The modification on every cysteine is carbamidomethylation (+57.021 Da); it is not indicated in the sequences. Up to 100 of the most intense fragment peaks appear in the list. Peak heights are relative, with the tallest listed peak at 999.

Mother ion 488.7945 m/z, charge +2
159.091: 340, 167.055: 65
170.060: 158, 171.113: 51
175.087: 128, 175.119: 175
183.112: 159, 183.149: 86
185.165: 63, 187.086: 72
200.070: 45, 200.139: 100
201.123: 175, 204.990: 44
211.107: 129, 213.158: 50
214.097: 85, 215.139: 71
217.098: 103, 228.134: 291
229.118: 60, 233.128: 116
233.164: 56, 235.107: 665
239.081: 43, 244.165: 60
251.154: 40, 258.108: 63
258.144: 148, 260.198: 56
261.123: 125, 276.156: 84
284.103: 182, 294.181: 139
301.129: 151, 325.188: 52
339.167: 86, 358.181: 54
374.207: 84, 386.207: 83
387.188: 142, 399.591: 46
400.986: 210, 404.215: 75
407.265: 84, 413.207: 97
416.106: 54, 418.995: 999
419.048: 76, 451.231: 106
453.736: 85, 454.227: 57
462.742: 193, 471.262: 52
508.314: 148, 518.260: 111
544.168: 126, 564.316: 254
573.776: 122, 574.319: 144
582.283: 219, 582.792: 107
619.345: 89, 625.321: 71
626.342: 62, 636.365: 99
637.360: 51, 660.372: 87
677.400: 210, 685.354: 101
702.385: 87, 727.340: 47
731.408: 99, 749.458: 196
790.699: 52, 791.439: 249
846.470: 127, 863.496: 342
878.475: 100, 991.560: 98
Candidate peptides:
- INLQTLFK (confident)
Formula: C46H77N11O12; Calculated mass: 975.5753 Da; Error: -0.9 ppm; Bond coverage: 6 of 7; From protein: 3-methyl-2-oxobutanoate hydroxymethyltransferase (panB, O67783); Location: 3-10; Protein's organism: Aquifex aeolicus; Order not fixed by the main ion series: F7-K8
Fragment assignments: 294.18 y2, 407.27 y3, 508.31 y4, 636.37 y5, 749.46 y6, 863.50 y7, 228.13 b2, 619.35 y5-NH3, 846.47 y7-NH3, 211.11 b2-NH3, 200.14 a2

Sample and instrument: The sample derives from Aquifex aeolicus. Conditions of this sample: strain: VF5; material: cells; medium: SME mineral medium with thiosulfate under H2/CO2; time: late exponential phase; extract: total protein extract (5% SDS), S-Trap digestion. Cleavage enzyme: trypsin. Recorded with HCD fragmentation (instrument: Q Exactive).